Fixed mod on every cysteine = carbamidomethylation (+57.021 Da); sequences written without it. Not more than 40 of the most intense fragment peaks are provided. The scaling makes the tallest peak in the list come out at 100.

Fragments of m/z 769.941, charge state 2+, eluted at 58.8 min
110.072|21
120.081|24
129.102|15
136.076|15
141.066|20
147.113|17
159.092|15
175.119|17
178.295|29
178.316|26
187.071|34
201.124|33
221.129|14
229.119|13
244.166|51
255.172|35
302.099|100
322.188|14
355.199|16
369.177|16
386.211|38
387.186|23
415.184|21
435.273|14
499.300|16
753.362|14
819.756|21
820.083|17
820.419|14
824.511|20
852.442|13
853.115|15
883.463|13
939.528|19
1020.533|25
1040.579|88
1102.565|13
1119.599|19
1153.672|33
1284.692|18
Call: [Formyl]-LIMITDYLLLFR (very likely, 85%); alternatively other (long shot, 15%)
PTMs: formylation on the N-terminus | Molecular formula: C74H119N15O18S | Theoretical neutral mass: 1537.8578 Da | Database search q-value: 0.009 | Protein match: Insulin receptor (INSR, P06213) | Protein positions: 81-92 | Stretches of unproven order: L1-I2, Y7-L9
What each peak is: 175.12 (y1); 322.19 (y2); 435.27 (y3); 824.51 (y6); 939.53 (y7); 1040.58 (y8); 1153.67 (y9); 1284.69 (y10); 255.17 (b2); 386.21 (b3); 499.30 (b4); 120.08 (Imm-F); 136.08 (Imm-Y)

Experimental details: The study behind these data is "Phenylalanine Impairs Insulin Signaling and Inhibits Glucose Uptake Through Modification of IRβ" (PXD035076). Sample from Homo sapiens. The sample: strain: HepG2; material: cells; genotype: ectopic expression of FLAG-tagged insulin receptor; extract: anti-FLAG immunoprecipitation of insulin receptor, on-bead trypsin digest. The proteins had been digested by trypsin. Setup: Orbitrap Fusion Lumos, HCD.